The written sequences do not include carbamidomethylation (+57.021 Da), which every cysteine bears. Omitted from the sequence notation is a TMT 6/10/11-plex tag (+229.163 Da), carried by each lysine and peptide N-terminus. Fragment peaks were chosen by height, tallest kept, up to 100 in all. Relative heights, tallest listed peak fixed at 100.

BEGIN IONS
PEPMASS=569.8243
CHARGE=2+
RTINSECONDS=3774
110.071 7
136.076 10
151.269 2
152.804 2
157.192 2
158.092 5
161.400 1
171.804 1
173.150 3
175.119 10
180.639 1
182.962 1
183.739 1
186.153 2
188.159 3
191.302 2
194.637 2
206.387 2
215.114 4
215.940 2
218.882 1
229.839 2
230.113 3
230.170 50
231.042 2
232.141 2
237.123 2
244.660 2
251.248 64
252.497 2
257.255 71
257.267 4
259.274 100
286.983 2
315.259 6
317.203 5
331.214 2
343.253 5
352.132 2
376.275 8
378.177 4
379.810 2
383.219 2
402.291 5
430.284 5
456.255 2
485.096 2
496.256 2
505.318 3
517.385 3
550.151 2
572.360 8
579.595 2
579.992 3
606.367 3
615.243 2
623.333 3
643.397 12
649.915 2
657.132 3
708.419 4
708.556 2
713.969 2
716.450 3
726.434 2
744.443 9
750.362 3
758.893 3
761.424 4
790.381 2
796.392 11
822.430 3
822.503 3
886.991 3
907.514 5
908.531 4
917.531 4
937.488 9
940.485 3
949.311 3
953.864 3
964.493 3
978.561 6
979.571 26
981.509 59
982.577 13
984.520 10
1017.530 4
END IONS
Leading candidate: ITQATYGR, 90%
Precursor error: -0.4 ppm; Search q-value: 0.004; Protein's organism: Mytilus galloprovincialis; Observed mass: 1137.634 Da
Peak annotations:
ion	m/z
Imm-Y	136.076
y1-NH3	158.092
y1	175.119
y2-NH3	215.114
whole tag	230.170
y2	232.141
a1	315.259
b1	343.253
y3-NH3	378.177
y4	496.256
b3	572.360
b4	643.397
a5	716.450
b5-H2O	726.434
b5	744.443
y7	796.392
b6	907.514

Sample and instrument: Source species: Mytilus galloprovincialis. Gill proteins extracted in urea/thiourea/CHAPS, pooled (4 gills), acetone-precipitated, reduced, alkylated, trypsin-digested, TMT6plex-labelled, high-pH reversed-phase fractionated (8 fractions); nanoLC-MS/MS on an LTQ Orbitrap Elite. Recorded for this sample: run type: fraction series; material: gills; mixed conditions: control, solvent control (acetone) and TDCPP 10 µg/L at 7 and 28 days; extract: high pH reversed-phase peptide fraction; fraction: fraction 4. Enzyme used for proteolysis: trypsin. MS/MS acquired on LTQ Orbitrap Elite.